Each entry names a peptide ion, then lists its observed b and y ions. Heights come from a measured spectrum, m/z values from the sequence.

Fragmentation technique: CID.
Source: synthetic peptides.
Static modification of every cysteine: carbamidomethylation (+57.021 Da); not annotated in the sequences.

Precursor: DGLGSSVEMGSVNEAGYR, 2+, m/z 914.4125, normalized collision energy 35
	286.140, 1 b3
	338.182, 3 y2
	343.161, 2 b4
	395.204, 18 y3
	430.193, 3 b5
	466.241, 18 y4
	517.225, 3 b6
	542.248, 1 y10^2
	595.283, 11 y5
	606.769, 1 y11^2
	616.294, 9 b7
	656.304, 1 y12^2
	709.326, 67 y6
	743.336, 4 y14^2
	745.336, 17 b8
	771.846, 10 y15^2
	808.395, 24 y7
	828.388, 9 y16^2
	856.899, 3 y17^2
	876.377, 31 b9
	895.427, 37 y8
	933.398, 10 b10
	952.448, 100 y9
	1020.430, 8 b11
	1083.489, 63 y10
	1119.499, 8 b12
	1212.531, 82 y11
	1233.542, 6 b13
	1311.600, 17 y12
	1362.584, 12 b14
	1398.632, 18 y13
	1433.621, 12 b15
	1485.664, 4 y14
	1490.643, 2 b16
	1542.685, 3 y15
	1653.706, 5 b17

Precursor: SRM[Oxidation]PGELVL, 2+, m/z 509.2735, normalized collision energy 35
	231.170, 3 y2
	244.140, 1 b2
	273.129, 1 b5^2
	337.650, 1 b6^2
	344.254, 1 y3
	391.176, 2 b3
	394.192, 7 b7^2
	443.726, 100 b8^2
	465.758, 1 y8^2
	473.297, 1 y4
	488.229, 1 b4
	530.318, 1 y5
	545.250, 1 b5
	627.371, 2 y6
	674.293, 5 b6
	774.407, 1 y7
	787.377, 11 b7
	886.445, 5 b8

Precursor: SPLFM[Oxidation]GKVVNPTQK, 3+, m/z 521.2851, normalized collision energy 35
	185.092, 5 b2
	237.140, 1 y4^2
	275.171, 1 y2
	294.161, 1 y5^2
	298.176, 6 b3
	343.695, 1 y6^2
	376.219, 2 y3
	389.202, 4 b7^2
	393.229, 2 y7^2
	438.736, 8 b8^2
	445.245, 7 b4
	457.277, 2 y8^2
	473.272, 15 y4
	485.788, 12 y9^2
	488.270, 11 b9^2
	545.292, 3 b10^2
	559.305, 15 y10^2
	587.315, 18 y5
	592.280, 3 b5
	632.840, 74 y11^2
	644.342, 2 b12^2
	649.301, 2 b6
	686.383, 9 y6
	689.382, 100 y12^2
	708.371, 5 b13^2
	737.908, 8 y13^2
	777.396, 5 b7
	785.452, 3 y7
	876.465, 5 b8
	913.547, 1 y8
	970.568, 1 y9
	975.533, 1 b9
	1089.576, 1 b10
	1287.677, 1 b12

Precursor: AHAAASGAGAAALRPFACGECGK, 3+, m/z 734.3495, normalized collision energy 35
	209.103, 2 b2
	247.107, 1 y4^2
	255.127, 1 b6^2
	280.140, 5 b3
	351.178, 2 b4
	355.633, 1 y6^2
	364.165, 1 y3
	391.152, 1 y7^2
	418.704, 1 b11^2
	422.215, 4 b5
	454.223, 1 b12^2
	493.208, 1 y4
	509.247, 3 b6
	513.213, 1 y9^2
	550.229, 1 y5
	566.268, 1 b7
	588.815, 2 b14^2
	591.263, 1 y10^2
	637.305, 2 b8
	637.342, 2 b15^2
	647.805, 1 y11^2
	683.324, 2 y12^2
	694.327, 2 b9
	710.876, 10 b16^2
	718.842, 3 y13^2
	746.394, 1 b17^2
	754.361, 1 y14^2
	765.364, 1 b10
	781.297, 1 y7
	782.872, 7 y15^2
	818.390, 5 y16^2
	826.410, 1 b18^2
	836.401, 1 b11
	846.901, 14 y17^2
	890.417, 28 y18^2
	907.438, 2 b12
	919.442, 1 b20^2
	925.935, 22 y19^2
	928.365, 1 y8
	961.454, 42 y20^2
	996.973, 100 y21^2
	999.457, 2 b21^2
	1020.522, 1 b13
	1025.418, 3 y9
	1065.502, 1 y22^2
	1176.623, 1 b14
	1181.519, 1 y10
	1273.676, 1 b15
	1294.603, 1 y11
	1365.640, 1 y12
	1436.677, 1 y13
	1564.736, 1 y15

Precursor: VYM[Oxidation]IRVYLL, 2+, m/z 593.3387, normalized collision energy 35
	245.186, 15 y2
	263.139, 7 b2
	332.213, 1 y5^2
	340.183, 1 b5^2
	389.718, 1 b6^2
	408.249, 4 y3
	410.174, 8 b3
	462.273, 8 y7^2
	471.249, 19 b7^2
	507.318, 7 y4
	523.258, 3 b4
	527.791, 100 b8^2
	543.804, 7 y8^2
	663.419, 10 y5
	679.360, 16 b5
	776.503, 14 y6
	778.428, 16 b6
	923.538, 18 y7
	941.491, 39 b7
	1054.575, 17 b8
	1086.602, 1 y8

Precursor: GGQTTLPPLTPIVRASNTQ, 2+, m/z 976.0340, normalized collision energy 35
	344.156, 1 b4
	362.167, 1 y3
	445.204, 1 b5
	449.199, 1 y4
	493.275, 1 y9^2
	520.236, 1 y5
	558.288, 11 b6
	600.341, 1 y11^2
	655.341, 1 b7
	676.337, 4 y6
	697.394, 45 y13^2
	716.420, 1 b14^2
	752.394, 1 b8
	753.936, 2 y14^2
	775.406, 2 y7
	795.454, 1 b16^2
	804.459, 1 y15^2
	852.476, 2 b17^2
	854.983, 2 y16^2
	865.478, 5 b9
	888.490, 1 y8
	902.999, 6 b18^2
	947.523, 1 y18^2
	966.525, 5 b10
	985.543, 14 y9
	1086.590, 7 y10
	1176.662, 1 b12
	1199.674, 1 y11
	1275.731, 2 b13
	1296.727, 4 y12
	1393.780, 100 y13
	1431.832, 1 b14
	1502.869, 1 b15
	1506.864, 4 y14
	1589.901, 1 b16
	1607.911, 1 y15
	1703.944, 1 b17
	1708.959, 1 y16